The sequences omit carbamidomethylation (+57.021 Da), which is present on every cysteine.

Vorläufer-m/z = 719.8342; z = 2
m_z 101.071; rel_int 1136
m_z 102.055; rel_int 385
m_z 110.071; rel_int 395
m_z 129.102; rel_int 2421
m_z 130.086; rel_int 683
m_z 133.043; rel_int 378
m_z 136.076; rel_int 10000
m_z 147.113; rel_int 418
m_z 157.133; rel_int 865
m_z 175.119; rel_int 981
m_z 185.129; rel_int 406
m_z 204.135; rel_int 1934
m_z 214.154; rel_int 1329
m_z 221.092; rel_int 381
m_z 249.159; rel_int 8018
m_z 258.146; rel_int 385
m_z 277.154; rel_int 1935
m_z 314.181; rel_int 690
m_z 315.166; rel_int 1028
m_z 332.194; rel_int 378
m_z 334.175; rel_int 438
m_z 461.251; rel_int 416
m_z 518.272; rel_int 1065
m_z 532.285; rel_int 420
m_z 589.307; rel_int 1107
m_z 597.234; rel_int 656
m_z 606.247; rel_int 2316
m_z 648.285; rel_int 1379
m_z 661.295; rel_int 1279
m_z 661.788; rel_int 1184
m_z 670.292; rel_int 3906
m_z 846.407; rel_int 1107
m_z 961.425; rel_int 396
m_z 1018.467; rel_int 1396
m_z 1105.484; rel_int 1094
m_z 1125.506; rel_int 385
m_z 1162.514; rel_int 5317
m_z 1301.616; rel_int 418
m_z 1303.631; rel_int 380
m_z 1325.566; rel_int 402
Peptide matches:
#1 LYGSGDQEAWQKG 99%
Precursor mass error: +1.0 ppm; Cleavages seen: 10 of 12
Fragment ions:
101.07  imm(Q)
102.06  imm(E)
136.08  imm(Y)
204.14  y2
221.09  internal YG
249.16  a2
277.15  b2
314.18  y3-H2O
315.17  y3-NH3
332.19  y3
334.18  b3
518.27  y4
589.31  y5
846.41  y7
961.43  y8
1018.47  y9
1105.48  y10
1162.51  y11
1325.57  y12

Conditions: Material from Homo sapiens was analysed. MS/MS fragmentation: HCD.